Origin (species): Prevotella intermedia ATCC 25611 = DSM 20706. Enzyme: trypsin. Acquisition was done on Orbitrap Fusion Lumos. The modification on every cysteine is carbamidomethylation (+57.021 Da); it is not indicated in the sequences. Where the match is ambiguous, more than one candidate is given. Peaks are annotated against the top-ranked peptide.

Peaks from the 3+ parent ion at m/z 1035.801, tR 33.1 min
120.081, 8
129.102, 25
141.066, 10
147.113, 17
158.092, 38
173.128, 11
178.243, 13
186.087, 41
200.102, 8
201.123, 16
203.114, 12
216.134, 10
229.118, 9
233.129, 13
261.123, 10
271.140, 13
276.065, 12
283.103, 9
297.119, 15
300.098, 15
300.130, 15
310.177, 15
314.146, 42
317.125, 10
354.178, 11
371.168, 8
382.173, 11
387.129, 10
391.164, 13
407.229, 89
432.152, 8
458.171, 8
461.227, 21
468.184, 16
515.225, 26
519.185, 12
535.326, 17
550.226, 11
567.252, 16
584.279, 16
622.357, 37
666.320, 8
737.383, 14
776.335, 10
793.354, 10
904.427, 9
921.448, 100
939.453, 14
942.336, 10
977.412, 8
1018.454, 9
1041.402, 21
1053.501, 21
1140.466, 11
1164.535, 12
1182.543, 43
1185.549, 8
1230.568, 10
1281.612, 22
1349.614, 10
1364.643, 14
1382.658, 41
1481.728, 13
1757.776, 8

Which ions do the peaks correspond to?
ion	m/z
y1 +K	147.113
y2 +Y	310.177
y3 +P	407.229
y4 +K	535.326
y5 +S	622.357
y6 +D	737.383
y7 +W[Oxidation]	939.453
y8 +N	1053.501
y9 +E	1182.543
y10 +V	1281.612
y11 +T	1382.658
y12 +V	1481.728
b2 +NA	186.087
b3 +Q	314.146
b4 +G	371.168
b6 +NV	584.279
b12	1349.614
y1-H2O	129.102
y7-H2O	921.448
y7-H2O²⁺	461.227
y9-H2O	1164.535
y11-H2O	1364.643
b3-NH3	297.119
b5-NH3	468.184
b6-NH3	567.252
b7-NH3	666.320
a2	158.092
internal VT-CO	173.128
internal AQ	200.102
internal VT	201.123
internal SK	216.134
internal VE	229.118
internal PY-CO	233.129
internal PY	261.123
internal GNV	271.140
internal CD	276.065
internal QGN	300.130
internal NW[Oxidation]	317.125
internal M[Oxidation]DK	391.164
internal NW[Oxidation]D	432.152
internal NW[Oxidation]DS	519.185
imm(F)	120.081

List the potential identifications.
1. NAQGNVVM[Oxidation]DKFECDVTVENW[Oxidation]DSKPYK - 0.90

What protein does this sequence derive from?
Pyrogenic exotoxin B (PI172_0345, A0AAD1F6E0), residues 633 to 658.